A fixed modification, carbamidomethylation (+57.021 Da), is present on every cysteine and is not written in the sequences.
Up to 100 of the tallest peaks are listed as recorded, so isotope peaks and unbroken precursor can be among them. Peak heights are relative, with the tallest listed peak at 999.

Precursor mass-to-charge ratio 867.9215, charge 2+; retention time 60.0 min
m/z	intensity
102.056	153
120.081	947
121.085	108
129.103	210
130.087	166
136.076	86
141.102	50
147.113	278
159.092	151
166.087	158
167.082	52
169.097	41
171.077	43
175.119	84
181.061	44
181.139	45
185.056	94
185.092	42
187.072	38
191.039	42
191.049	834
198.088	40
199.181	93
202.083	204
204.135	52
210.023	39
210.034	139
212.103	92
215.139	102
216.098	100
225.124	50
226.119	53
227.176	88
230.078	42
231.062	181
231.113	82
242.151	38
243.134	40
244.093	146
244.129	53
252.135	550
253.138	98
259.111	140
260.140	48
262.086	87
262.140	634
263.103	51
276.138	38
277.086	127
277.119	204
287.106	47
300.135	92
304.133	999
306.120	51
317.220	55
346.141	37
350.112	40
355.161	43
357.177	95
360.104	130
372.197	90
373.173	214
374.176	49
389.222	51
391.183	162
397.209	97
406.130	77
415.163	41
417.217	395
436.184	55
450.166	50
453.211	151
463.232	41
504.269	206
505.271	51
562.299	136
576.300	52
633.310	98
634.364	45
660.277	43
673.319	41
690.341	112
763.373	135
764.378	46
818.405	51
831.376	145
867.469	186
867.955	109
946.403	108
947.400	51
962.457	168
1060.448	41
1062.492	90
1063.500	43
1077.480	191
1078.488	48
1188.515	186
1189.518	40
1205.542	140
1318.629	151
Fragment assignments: y1 (147.113) | y2 (262.140) | y5 (576.300) | y6 (690.341) | y7 (818.405) | y9 (962.457) | y10 (1077.480) | y11 (1205.542) | y12 (1318.629) | b1 (191.049) | b2 (304.133) | b3 (417.217) | y1-H2O (129.103) | y1-NH3 (130.087) | y2-H2O (244.129) | y6-NH3 (673.319) | y10-NH3 (1060.448) | y11-NH3 (1188.515) | a2 (276.138) | a3 (389.222) | int. IQD (357.177) | y10 M+1 (1078.488) | y11-NH3 M+1 (1189.518)
Possible sequences:
1) [+43.0058]-M[+15.9949]ILIQDGSQNTNVDK - 99%
Mods: carbamylation on the N-terminus and oxidation on M1
Calculated monoisotopic mass: 1733.8254 Da
Mass error: +1.7 ppm
Matched intensity: 38%
From protein: Far upstream element-binding protein 2 (KHSRP, Q92945)
Measured neutral mass: 1733.828 Da
Order not shown by the fragments: G7-S8, T11-V13

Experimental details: Taxon: Homo sapiens. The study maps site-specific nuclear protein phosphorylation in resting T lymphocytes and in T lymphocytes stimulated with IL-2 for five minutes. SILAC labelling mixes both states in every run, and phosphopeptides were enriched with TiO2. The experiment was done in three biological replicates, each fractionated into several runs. Digestion: trypsin. Fragmentation type: HCD.